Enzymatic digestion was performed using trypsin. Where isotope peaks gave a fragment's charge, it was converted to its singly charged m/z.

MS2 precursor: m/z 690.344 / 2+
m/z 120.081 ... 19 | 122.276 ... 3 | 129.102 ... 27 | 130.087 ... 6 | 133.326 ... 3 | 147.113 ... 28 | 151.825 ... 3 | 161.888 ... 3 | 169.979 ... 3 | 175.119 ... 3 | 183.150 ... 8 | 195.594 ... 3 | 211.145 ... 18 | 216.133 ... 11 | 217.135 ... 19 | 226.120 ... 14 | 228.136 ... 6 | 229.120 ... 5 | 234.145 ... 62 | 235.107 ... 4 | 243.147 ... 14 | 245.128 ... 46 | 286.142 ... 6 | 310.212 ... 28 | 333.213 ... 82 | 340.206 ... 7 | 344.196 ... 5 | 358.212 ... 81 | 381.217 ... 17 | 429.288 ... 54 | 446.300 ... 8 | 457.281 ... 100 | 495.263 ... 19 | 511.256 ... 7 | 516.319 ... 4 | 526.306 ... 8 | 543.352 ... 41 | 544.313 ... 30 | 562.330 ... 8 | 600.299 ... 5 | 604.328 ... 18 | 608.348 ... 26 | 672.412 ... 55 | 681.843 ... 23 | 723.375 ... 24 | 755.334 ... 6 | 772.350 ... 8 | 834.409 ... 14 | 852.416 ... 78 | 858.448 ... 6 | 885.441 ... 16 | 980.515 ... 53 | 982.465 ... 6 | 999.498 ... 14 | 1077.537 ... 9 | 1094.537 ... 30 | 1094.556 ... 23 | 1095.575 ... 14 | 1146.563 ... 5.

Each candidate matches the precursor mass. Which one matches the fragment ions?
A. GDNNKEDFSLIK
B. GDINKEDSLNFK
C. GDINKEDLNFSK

C - GDINKEDLNFSK. Matching the b and y ions to the spectrum gives 2 for A, 9 for B and 14 for C.

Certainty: 99%
Marked peaks: {"y1": 147.113, "y2": 234.145, "y3": 381.217, "y4": 495.263, "y5": 608.348, "y6": 723.375, "y7": 852.416, "y8": 980.515, "y9": 1094.556, "y10++": 604.328, "b3": 286.142, "b7": 772.350, "b8": 885.441, "b9": 999.498, "b10": 1146.563, "y1-H2O": 129.102, "y1-NH3": 130.087, "y2-H2O": 216.133, "y7-H2O": 834.409, "y9-NH3": 1077.537, "b5-NH3": 511.256, "b7-NH3": 755.334, "b9-NH3": 982.465, "prec-NH3++": 681.843, "immonium F": 120.081}